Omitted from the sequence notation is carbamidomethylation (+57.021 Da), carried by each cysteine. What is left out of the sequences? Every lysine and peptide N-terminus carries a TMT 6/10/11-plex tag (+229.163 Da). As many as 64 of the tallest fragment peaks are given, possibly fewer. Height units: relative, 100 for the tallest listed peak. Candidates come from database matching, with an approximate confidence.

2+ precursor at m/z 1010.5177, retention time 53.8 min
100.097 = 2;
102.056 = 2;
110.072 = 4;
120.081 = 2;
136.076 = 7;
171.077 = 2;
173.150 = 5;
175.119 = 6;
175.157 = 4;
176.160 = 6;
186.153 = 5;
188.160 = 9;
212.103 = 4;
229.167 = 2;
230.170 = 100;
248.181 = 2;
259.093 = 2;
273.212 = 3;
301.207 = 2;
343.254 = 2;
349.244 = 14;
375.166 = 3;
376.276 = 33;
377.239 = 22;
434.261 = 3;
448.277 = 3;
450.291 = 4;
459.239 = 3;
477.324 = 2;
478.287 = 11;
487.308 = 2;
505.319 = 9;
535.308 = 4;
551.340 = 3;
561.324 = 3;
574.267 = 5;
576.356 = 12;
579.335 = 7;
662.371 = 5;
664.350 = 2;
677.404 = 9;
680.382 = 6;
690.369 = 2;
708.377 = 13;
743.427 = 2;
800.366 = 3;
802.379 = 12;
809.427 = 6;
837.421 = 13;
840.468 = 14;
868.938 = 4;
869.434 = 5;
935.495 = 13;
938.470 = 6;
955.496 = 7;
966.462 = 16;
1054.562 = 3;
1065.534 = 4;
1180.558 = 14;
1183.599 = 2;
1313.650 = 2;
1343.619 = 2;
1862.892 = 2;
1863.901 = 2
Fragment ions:
* 230.170 = cleaved tag
* 376.276 = y1
* 377.239 = b1
* 966.462 = b6
* 1180.558 = b8
* 349.244 = a1
* 840.468 = y5
* 708.377 = b4
* 837.421 = b5
* 576.356 = y3
* 478.287 = b2
* 505.319 = y2
* 677.404 = y4
* 136.076 = imm(Y)
* 579.335 = b3
* 955.496 = y6
* 938.470 = y6-NH3
* 809.427 = a5
* 680.382 = a4
* 450.291 = a2
* 1065.534 = b7
* 1054.562 = y7
* 551.340 = a3
* 561.324 = b3-H2O
* 259.093 = int EE
* 487.308 = y2-H2O
* 1183.599 = y8
* 120.081 = imm(F)
* 1343.619 = b9
* 690.369 = b4-H2O
* 102.056 = imm(E)
Candidate: FTTEEEVDYTAEK
Reliability: secure
Chemical formula: C84[13C]8H140N16[15N]2O32 | Calculated mass: 2019.0090 Da | Mass error: +5.9 ppm | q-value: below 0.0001 | Observed mass: 2019.021 Da | Stretches of unproven order: none

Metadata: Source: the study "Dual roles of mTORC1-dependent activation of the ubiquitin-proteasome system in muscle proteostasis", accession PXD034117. The sample material stems from Mus musculus. Conditions of this sample: material: skeletal muscle. The peptides result from digestion with trypsin. MS/MS acquired on Q Exactive HF.